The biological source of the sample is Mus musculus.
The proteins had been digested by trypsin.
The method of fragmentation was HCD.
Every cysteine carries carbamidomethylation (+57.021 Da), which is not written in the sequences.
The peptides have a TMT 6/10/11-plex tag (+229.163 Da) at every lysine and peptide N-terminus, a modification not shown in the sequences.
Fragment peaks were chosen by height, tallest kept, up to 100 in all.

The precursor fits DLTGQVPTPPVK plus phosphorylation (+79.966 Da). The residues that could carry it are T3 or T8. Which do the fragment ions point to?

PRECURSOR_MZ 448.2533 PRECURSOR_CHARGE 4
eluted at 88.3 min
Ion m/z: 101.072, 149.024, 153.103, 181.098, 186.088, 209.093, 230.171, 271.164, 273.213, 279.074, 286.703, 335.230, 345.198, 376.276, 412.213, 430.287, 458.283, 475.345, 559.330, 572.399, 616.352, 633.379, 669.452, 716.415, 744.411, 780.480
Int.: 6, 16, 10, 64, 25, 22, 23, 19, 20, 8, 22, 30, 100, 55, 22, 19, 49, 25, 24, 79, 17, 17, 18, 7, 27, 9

Supporting ion data: b3 at 559.330, b4 at 616.352 and b5 at 744.411. Fit: T8, not T3. The peptide is DLTGQVPT(ph)PPVK, with the modification on T8.

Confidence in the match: secure
Explained peaks:
mz,ion
101.072,imm Q
186.088,int(GQ)
230.171,tag ion
279.074,int(PT(ph))
286.703,y3^2
335.230,y4^2
345.198,b1
376.276,y1
430.287,a2
458.283,b2
475.345,y2
559.330,b3
572.399,y3
616.352,b4
669.452,y4
716.415,a5
744.411,b5